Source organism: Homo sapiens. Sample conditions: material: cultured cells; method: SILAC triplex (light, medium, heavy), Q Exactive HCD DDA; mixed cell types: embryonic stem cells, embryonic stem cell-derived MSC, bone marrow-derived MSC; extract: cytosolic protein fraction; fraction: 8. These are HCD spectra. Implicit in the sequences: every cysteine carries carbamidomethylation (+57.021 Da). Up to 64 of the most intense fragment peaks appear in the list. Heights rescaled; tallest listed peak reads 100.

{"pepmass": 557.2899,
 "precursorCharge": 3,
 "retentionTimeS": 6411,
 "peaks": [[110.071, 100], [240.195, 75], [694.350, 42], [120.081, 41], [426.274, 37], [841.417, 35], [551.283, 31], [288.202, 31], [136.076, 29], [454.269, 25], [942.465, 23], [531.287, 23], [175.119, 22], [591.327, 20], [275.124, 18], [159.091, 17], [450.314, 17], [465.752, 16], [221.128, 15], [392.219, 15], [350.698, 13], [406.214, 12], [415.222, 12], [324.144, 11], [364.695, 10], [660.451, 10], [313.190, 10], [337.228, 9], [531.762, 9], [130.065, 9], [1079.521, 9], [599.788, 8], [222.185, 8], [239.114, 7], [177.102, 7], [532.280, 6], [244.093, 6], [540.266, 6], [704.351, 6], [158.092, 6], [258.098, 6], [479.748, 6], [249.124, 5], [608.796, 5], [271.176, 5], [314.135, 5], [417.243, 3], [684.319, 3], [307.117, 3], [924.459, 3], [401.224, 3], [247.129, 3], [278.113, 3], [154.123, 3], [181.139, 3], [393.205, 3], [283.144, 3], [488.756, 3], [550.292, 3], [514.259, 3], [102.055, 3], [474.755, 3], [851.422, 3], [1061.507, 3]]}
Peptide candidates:
* KIWYHTFYNELR 0.99
Calculated mass: 1668.8413 Da | Precursor error: +4.0 ppm | Bond coverage: 8 of 11 | Protein match: Beta-actin-like protein 2 (ACTBL2, Q562R1) | Protein's organism: Homo sapiens | Precursor neutral mass: 1668.848 Da | Residues whose order the peaks leave open: K1-Y4
Fragment assignments: Imm-H at 110.071 | y5 at 694.350 | Imm-F at 120.081 | y6 at 841.417 | precursor-H2O+++ at 551.283 | y2 at 288.202 | Imm-Y at 136.076 | y7 at 942.465 | y4 at 531.287 | y1 at 175.119 | b4 at 591.327 | Imm-W at 159.091 | int(TF-CO) at 221.128 | b6-H2O++ at 406.214 | b6++ at 415.222 | b5++ at 364.695 | y8 at 1079.521 | int(HT) at 239.114 | int(NE) at 244.093 | y8++ at 540.266 | y1-NH3 at 158.092 | b7-H2O++ at 479.748 | int(TF) at 249.124 | y2-NH3 at 271.176 | y3 at 417.243 | y7-H2O at 924.459 | int(YN) at 278.113 | b7++ at 488.756 | y4-NH3 at 514.259 | Imm-E at 102.055 | y8-H2O at 1061.507